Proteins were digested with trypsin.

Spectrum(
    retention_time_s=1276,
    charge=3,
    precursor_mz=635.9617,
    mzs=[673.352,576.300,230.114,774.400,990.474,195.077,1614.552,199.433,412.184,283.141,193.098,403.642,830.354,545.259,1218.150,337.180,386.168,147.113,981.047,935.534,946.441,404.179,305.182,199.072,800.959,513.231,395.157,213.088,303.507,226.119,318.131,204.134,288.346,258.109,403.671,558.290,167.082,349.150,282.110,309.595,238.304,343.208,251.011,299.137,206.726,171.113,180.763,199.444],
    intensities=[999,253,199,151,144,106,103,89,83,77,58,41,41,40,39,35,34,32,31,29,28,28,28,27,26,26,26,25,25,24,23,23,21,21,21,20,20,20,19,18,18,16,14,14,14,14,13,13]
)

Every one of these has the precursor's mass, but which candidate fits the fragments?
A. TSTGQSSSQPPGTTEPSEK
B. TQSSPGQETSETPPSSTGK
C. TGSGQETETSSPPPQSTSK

Candidate B. For the b and y ions, the match counts are 1 for A, 10 for B and 1 for C.

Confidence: confident, 99%
Fragment assignments: 147.113 -> y(1) | 204.134 -> y(2) | 305.182 -> y(3) | 576.300 -> y(6) | 673.352 -> y(7) | 337.180 -> y(7)^2 | 774.400 -> y(8) | 990.474 -> y(10) | 230.114 -> b(2) | 404.179 -> b(4) | 558.290 -> y(6)-18 | 213.088 -> b(2)-17 | 299.137 -> b(3)-18 | 386.168 -> b(4)-18 | 258.109 -> int QE | 283.141 -> int PGQ | 318.131 -> int ETS | 412.184 -> int PGQE | 513.231 -> int PGQET